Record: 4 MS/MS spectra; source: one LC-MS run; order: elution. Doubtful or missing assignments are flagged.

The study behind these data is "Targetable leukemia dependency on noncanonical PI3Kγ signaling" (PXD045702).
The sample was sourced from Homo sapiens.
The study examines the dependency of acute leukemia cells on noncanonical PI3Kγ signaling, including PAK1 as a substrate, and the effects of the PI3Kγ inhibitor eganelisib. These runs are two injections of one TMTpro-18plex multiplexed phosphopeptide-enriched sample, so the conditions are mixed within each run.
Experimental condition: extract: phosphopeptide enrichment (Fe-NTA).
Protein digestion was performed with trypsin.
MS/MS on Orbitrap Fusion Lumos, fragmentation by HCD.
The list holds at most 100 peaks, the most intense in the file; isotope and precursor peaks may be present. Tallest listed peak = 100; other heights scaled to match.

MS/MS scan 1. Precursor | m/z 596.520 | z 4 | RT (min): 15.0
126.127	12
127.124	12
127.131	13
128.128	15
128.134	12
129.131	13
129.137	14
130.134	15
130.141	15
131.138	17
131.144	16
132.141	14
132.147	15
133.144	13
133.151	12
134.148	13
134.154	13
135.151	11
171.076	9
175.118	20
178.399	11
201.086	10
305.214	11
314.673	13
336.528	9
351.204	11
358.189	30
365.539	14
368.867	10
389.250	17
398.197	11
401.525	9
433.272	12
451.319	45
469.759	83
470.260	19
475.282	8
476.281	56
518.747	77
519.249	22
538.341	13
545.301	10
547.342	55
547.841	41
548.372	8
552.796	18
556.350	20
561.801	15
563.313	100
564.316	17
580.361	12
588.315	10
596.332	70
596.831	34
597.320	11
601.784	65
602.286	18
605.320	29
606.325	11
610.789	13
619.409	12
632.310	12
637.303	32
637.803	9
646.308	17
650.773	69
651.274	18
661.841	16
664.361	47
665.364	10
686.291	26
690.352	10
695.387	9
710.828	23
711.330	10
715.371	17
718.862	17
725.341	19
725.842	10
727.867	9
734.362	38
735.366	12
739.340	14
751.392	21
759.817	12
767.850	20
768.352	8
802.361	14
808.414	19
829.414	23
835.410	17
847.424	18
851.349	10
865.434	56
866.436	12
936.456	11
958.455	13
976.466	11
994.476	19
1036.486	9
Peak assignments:
- 175.12: y1 +R
- 389.25: y3 +TL
- 563.31: y5 +SS
- 664.36: y6 +T
- 751.39: y7 +S
- 808.41: y8 +G
- 865.43: y9 +G
- 994.48: y10 +E
- 476.28: b2 +(+304.21)-GN
- 759.82: b11²⁺
- 734.36: y7-NH3
- 847.42: y9-H2O
- 976.47: y10-H2O
- 545.30: b3-H3PO4
- 351.20: b4-H3PO4²⁺
- 1036.49: b7-H3PO4
- 518.75: b7-H3PO4²⁺
- 610.79: b9-H3PO4²⁺
- 650.77: b9-H2O²⁺
- 646.31: b10-H3PO4²⁺
- 686.29: b10-H2O²⁺
- 710.83: b11-H3PO4²⁺
- 739.34: b12-H3PO4²⁺
- 767.85: b13-H3PO4²⁺
- 851.35: b14-H2O²⁺
- 201.09: internal AE
- 305.21: cleaved tag
- 126.13: reporter
- 127.12: reporter
- 127.13: reporter
- 128.13: reporter
- 128.13: reporter
- 129.13: reporter
- 129.14: reporter
- 130.13: reporter
- 130.14: reporter
- 131.14: reporter
- 131.14: reporter
- 132.14: reporter
- 132.15: reporter
- 133.14: reporter
- 133.15: reporter
- 134.15: reporter
- 134.15: reporter
- 135.15: reporter
- 519.25: b7-H3PO4²⁺ 13C
- 564.32: y5 13C
- 651.27: b9-H2O²⁺ 13C
- 665.36: y6 13C
- 711.33: b11-H3PO4²⁺ 13C
- 735.37: y7-NH3 13C
- 768.35: b13-H3PO4²⁺ 13C
- 866.44: y9 13C
Sequences that fit:
1. (+304.21)-GNS(+79.97)RPGT(+79.97)PSAEGGSTSSTLR: very likely, 95%
Theoretical neutral mass: 2382.0539 Da
Order not fixed by the main ion series: G1-N2, S3-A10, T18-L19

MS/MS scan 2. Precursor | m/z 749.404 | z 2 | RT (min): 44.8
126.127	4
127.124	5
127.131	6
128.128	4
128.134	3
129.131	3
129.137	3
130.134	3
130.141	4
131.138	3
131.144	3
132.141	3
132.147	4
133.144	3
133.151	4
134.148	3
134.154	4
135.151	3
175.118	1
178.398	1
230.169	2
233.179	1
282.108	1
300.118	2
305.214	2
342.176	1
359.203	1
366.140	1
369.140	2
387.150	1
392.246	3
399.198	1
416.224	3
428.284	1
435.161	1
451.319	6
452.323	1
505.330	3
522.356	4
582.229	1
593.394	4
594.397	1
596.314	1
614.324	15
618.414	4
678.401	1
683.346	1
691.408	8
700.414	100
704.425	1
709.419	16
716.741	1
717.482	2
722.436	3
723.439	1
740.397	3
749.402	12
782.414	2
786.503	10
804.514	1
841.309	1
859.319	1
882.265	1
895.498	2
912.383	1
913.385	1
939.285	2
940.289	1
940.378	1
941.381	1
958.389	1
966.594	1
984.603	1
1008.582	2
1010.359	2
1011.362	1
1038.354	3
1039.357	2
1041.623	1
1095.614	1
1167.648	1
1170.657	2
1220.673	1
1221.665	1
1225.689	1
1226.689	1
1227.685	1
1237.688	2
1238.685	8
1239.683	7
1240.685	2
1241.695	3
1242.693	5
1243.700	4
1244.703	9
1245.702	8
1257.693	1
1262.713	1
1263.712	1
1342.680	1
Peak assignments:
- 175.12: y1 +R
- 359.20: y3 +PS
- 416.22: y4 +G
- 614.32: y6 +PT
- 392.25: b1 +(+304.21)-S
- 505.33: b2 +I
- 618.41: b3 +L
- 717.48: b4 +V
- 342.18: y3-NH3
- 399.20: y4-NH3
- 596.31: y6-H2O
- 683.35: y7-H3PO4
- 782.41: y8-H3PO4
- 895.50: y9-H3PO4
- 1008.58: y10-H3PO4
- 786.50: b5-H3PO4
- 984.60: b7-H3PO4
- 1041.62: b8-H3PO4
- 700.41: parent-H3PO4²⁺
- 740.40: parent-H2O²⁺
- 749.40: parent²⁺
- 305.21: cleaved tag
- 126.13: reporter
- 127.12: reporter
- 127.13: reporter
- 128.13: reporter
- 128.13: reporter
- 129.13: reporter
- 129.14: reporter
- 130.13: reporter
- 130.14: reporter
- 131.14: reporter
- 131.14: reporter
- 132.14: reporter
- 132.15: reporter
- 133.14: reporter
- 133.15: reporter
- 134.15: reporter
- 134.15: reporter
- 135.15: reporter
Sequences that fit:
1. (+304.21)-SILVS(+79.97)PTGPSR: near certain, 99%
Theoretical neutral mass: 1496.7924 Da
Order not fixed by the main ion series: P6-T7, P9-S10

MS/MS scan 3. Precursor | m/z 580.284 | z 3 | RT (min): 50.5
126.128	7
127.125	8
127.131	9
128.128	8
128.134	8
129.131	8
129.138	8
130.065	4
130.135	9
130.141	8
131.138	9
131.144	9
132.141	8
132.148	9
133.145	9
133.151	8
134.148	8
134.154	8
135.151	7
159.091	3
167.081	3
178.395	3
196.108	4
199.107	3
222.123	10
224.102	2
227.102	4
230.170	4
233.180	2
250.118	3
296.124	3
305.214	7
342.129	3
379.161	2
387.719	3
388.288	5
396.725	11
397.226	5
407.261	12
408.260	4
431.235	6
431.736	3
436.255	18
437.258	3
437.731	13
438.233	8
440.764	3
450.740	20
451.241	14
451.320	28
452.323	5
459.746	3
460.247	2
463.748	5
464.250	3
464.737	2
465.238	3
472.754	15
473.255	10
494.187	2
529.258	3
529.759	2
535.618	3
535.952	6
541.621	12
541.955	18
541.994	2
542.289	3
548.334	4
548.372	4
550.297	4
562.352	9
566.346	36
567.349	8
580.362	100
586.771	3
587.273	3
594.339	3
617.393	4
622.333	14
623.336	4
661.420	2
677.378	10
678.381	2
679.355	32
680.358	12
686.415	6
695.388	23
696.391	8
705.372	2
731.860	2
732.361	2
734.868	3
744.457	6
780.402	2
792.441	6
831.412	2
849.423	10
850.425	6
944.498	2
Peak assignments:
- 451.32: y1 +K(+304.21)
- 566.35: y2 +D
- 695.39: y3 +E
- 792.44: y4 +P
- 396.73: y4²⁺
- 436.26: b1 +(+304.21)-M
- 622.33: b2 +W
- 679.36: b3 +G
- 780.40: b4 +T
- 548.33: y2-H2O
- 677.38: y3-H2O
- 387.72: y4-H2O²⁺
- 431.24: y5-H3PO4²⁺
- 849.42: b5-H3PO4
- 594.34: a2
- 199.11: internal PE-CO
- 227.10: internal PE
- 342.13: internal PED
- 159.09: immonium W
- 305.21: cleaved tag
- 126.13: reporter
- 127.13: reporter
- 127.13: reporter
- 128.13: reporter
- 128.13: reporter
- 129.13: reporter
- 129.14: reporter
- 130.14: reporter
- 130.14: reporter
- 131.14: reporter
- 131.14: reporter
- 132.14: reporter
- 132.15: reporter
- 133.15: reporter
- 133.15: reporter
- 134.15: reporter
- 134.15: reporter
- 135.15: reporter
- 397.23: y4²⁺ 13C
- 431.74: y5-H3PO4²⁺ 13C
- 437.26: b1 13C
- 452.32: y1 13C
- 567.35: y2 13C
- 623.34: b2 13C
- 678.38: y3-H2O 13C
- 680.36: b3 13C
- 696.39: y3 13C
- 850.43: b5-H3PO4 13C
Sequences that fit:
1. (+304.21)-MWGTS(+79.97)PEDK(+304.21): near certain, 99%
Theoretical neutral mass: 1737.8294 Da
Order not fixed by the main ion series: none

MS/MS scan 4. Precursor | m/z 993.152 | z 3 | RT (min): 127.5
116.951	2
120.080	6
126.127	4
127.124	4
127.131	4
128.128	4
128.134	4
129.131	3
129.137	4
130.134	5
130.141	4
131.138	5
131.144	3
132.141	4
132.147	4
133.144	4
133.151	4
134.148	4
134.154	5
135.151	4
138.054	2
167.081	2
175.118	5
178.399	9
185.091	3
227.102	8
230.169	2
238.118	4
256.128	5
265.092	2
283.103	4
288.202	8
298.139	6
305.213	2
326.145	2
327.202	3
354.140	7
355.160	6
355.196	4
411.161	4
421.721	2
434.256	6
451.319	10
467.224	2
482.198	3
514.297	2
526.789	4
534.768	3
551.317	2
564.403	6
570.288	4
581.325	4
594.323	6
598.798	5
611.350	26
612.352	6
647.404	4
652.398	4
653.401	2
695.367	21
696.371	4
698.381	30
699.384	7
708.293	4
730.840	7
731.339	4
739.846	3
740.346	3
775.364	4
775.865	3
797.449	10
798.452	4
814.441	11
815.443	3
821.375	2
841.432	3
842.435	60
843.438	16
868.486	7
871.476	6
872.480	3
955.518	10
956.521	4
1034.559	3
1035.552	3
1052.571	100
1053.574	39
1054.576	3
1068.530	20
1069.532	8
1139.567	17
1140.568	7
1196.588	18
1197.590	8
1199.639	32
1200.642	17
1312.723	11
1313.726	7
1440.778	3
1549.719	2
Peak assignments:
- 175.12: y1 +R
- 288.20: y2 +L
- 514.30: y4 +PE
- 611.35: y5 +P
- 698.38: y6 +S
- 797.45: y7 +V
- 868.49: y8 +A
- 955.52: y9 +S
- 1052.57: y10 +P
- 526.79: y10²⁺
- 1199.64: y11 +F
- 1312.72: y12 +L
- 1440.78: y14 +GA
- 434.26: b1 +(+304.21)-E
- 581.33: b2 +F
- 695.37: b3 +N
- 842.44: b4 +F
- 1068.53: b6 +PE
- 1139.57: b7 +A
- 1196.59: b8 +G
- 594.32: y5-NH3
- 1034.56: y10-H2O
- 814.44: a4
- 167.08: internal PS-H2O
- 185.09: internal PS
- 227.10: internal PE
- 238.12: internal PSA-H2O
- 256.13: internal PSA
- 298.14: internal PEA
- 355.16: internal PEAG
- 355.20: internal PSAV
- 120.08: immonium F
- 305.21: cleaved tag
- 126.13: reporter
- 127.12: reporter
- 127.13: reporter
- 128.13: reporter
- 128.13: reporter
- 129.13: reporter
- 129.14: reporter
- 130.13: reporter
- 130.14: reporter
- 131.14: reporter
- 131.14: reporter
- 132.14: reporter
- 132.15: reporter
- 133.14: reporter
- 133.15: reporter
- 134.15: reporter
- 134.15: reporter
- 135.15: reporter
- 612.35: y5 13C
- 696.37: b3 13C
- 699.38: y6 13C
- 798.45: y7 13C
- 815.44: a4 13C
- 843.44: b4 13C
- 956.52: y9 13C
- 1053.57: y10 13C
- 1054.58: y10 13C2
- 1069.53: b6 13C
- 1140.57: b7 13C
- 1197.59: b8 13C
- 1200.64: y11 13C
- 1313.73: y12 13C
Sequences that fit:
1. (+304.21)-EFNFPEAGSS(+79.97)SGALFPSAVSPPELR: likely, 65%
2. (+304.21)-EFNFPEAGSSS(+79.97)GALFPSAVSPPELR: long shot, 35%
Too few site-determining ions to place the modification firmly.